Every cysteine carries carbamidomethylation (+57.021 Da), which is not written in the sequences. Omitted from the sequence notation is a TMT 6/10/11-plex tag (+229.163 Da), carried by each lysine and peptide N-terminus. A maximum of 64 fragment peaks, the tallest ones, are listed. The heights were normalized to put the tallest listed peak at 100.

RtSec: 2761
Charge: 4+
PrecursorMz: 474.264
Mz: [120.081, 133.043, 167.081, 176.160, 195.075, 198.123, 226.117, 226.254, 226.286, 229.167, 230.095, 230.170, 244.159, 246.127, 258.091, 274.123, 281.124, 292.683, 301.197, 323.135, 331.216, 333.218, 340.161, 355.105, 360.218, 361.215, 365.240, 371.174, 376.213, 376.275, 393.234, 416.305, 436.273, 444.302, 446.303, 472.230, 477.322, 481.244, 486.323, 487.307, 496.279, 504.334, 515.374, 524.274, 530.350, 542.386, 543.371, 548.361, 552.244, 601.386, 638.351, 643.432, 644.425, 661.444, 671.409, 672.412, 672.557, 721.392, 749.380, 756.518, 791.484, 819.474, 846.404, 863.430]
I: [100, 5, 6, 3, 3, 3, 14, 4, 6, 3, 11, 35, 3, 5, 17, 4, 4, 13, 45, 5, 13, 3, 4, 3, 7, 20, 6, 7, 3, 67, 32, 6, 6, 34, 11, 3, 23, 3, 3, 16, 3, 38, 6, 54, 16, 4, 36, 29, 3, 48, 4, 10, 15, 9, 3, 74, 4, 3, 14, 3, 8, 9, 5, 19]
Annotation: y1 +K = 376.275 | y2 +T = 477.322 | y3 +A = 548.361 | y4 +I = 661.444 | b1 +Y = 393.234 | b2 +M = 524.274 | b4 +PQ = 749.380 | b5 +N = 863.430 | y3-H2O = 530.350 | y4-H2O = 643.432 | y5-H2O = 756.518 | b5-NH3 = 846.404 | a1 = 365.240 | a2 = 496.279 | a4 = 721.392 | internal PQN = 340.161 | internal PCI = 371.174 | C(cam) immonium = 133.043 | cleaved tag = 230.170
Sequence: YMPQNPCIIATK (0.99)
Modified residues: only the fixed ones; Elemental formula: C79[13C]8H142N18[15N]2O22S2; Monoisotopic mass: 1893.0258 Da; Cleavages seen: 8 of 11; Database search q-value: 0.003; Protein: Histone-binding protein RBBP4 (RBBP4, Q09028); Position in protein: 132-143; Taxon: Homo sapiens; Residues the ladder does not order: P3-Q4, P6-I8

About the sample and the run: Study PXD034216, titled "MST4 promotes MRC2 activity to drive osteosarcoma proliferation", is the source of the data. The sample was taken from Homo sapiens. Experimental condition: strain: SaOS-2; material: osteosarcoma cells; tmt mix: MST4 overexpression and empty vector control, three replicates each. Proteins were proteolysed with trypsin. Fragmentation by HCD; spectra measured on Orbitrap Fusion.